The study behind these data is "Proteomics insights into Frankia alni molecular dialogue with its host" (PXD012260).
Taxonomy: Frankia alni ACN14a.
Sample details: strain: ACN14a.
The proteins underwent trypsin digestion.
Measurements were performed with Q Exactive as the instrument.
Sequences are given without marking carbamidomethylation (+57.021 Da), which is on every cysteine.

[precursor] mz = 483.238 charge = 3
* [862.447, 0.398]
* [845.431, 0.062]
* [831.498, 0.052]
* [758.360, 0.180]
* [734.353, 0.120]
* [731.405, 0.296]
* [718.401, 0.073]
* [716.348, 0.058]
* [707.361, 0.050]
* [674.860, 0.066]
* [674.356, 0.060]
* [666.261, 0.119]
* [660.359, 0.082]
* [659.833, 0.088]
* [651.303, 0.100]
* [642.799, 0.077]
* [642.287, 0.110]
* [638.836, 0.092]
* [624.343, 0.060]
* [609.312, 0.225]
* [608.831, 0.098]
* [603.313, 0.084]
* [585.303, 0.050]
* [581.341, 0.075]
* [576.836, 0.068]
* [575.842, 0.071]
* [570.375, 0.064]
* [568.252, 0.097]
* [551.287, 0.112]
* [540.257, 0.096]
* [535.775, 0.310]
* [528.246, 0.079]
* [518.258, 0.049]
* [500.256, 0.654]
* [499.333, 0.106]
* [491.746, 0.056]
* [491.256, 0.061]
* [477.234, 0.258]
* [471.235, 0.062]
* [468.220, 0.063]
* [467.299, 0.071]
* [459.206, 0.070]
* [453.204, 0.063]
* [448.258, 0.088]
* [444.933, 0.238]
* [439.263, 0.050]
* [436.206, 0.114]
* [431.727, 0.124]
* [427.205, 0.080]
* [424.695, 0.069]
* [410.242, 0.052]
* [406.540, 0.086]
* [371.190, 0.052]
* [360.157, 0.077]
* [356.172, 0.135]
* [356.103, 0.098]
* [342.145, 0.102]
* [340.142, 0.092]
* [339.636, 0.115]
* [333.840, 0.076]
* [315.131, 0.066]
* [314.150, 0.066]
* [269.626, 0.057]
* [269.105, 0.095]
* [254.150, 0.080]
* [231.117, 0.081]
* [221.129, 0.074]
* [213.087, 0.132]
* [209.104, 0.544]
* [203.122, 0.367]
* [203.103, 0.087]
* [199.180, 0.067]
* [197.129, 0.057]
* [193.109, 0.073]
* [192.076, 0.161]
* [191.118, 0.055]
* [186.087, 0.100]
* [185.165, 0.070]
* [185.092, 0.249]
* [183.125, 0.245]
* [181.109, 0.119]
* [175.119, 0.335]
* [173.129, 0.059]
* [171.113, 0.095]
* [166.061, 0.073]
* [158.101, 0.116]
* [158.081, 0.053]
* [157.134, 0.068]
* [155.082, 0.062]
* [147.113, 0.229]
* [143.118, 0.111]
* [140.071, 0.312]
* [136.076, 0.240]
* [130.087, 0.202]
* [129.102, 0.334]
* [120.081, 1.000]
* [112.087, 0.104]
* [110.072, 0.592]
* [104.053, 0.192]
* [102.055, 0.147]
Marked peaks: 102.055 = a1, 104.053 = imm. M, 110.072 = imm. H, 112.087 = imm. R-NH3, 120.081 = imm. F, 129.102 = y1-H2O, 130.087 = y1-NH3, 147.113 = y1, 181.109 = int AH-CO, 203.103 = a2, 209.104 = int AH, 213.087 = b2-H2O, 269.105 = int HM, 340.142 = int AHM, 356.172 = int FAH, 360.157 = b3-H2O, 406.540 = y10 3+, 431.727 = y7 2+, 477.234 = prec-H2O 3+, 491.256 = y8-H2O 2+, 491.746 = y8-NH3 2+, 500.256 = y8 2+, 528.246 = b9-H2O 2+, 535.775 = y9 2+, 568.252 = b5-H2O, 609.312 = y10 2+, 651.303 = b11 2+, 659.833 = y11 2+, 731.405 = y6, 862.447 = y7
Peptide call: ETFAHMAERVEK, 99%
Molecular formula: C62H98N18O20S
Protein: Regulatory protein cII (Partial) (FRAAL5440, Q0REN5)
Species: Frankia alni
Order not fixed by the main ion series: A7-E11